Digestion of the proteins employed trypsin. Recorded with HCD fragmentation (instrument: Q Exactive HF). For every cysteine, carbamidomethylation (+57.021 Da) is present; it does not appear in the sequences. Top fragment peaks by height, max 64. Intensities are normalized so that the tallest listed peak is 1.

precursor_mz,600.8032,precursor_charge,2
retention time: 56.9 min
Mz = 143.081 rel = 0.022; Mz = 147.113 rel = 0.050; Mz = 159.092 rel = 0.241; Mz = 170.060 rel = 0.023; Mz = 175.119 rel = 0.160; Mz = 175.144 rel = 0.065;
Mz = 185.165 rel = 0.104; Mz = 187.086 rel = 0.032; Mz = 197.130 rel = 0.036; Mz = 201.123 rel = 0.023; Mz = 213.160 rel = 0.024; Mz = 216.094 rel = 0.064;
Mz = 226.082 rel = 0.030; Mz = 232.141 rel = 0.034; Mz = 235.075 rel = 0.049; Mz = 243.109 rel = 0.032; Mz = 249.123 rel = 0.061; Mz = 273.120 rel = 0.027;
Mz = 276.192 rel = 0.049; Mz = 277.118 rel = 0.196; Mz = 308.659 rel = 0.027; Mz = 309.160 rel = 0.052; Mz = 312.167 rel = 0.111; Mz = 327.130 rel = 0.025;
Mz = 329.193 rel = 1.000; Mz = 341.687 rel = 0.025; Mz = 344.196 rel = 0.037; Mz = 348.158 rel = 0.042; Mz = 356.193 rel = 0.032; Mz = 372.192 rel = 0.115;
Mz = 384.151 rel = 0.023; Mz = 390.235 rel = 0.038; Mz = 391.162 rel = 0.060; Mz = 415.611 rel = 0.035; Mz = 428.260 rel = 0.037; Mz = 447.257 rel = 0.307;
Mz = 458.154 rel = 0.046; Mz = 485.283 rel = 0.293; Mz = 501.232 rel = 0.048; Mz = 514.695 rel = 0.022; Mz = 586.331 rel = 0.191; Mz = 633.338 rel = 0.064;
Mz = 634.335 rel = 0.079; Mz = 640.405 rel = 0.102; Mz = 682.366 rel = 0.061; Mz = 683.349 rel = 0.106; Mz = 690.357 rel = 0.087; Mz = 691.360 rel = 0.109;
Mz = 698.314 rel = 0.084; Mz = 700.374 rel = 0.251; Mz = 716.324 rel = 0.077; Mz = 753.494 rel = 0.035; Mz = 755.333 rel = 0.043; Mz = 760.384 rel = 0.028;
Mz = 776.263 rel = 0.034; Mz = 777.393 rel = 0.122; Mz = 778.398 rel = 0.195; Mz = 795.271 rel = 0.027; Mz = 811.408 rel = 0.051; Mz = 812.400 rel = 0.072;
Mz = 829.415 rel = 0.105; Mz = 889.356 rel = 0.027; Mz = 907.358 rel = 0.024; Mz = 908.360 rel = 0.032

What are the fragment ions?
175.119 y1, 232.141 y2, 329.193 y3, 428.260 y4, 485.283 y5, 586.331 y6, 700.374 y7, 829.415 y8, 372.192 b3, 501.232 b4, 716.324 b6, 312.167 y3-NH3, 682.366 y7-H2O, 683.349 y7-NH3, 341.687 y7-H2O++, 811.408 y8-H2O, 698.314 b6-H2O, 755.333 b7-H2O, 197.130 a2, 344.196 a3, 249.123 internal-FE-CO, 273.120 internal-NTG, 277.118 internal-FE, 391.162 internal-FEN

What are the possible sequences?
[Gln->pyro-Glu]-QLFENTGVPGR
Estimated confidence: high

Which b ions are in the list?
b3, b4 and b6.

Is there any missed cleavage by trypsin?
No missed cleavages.

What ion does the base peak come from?
You are looking at y3 at m/z 329.193, which corresponds to the last 3 residues (PGR), charge 1+.

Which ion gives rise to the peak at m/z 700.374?
Assignment for m/z 700.374: y7, i.e. the last 7 residues (NTGVPGR), charge 1+.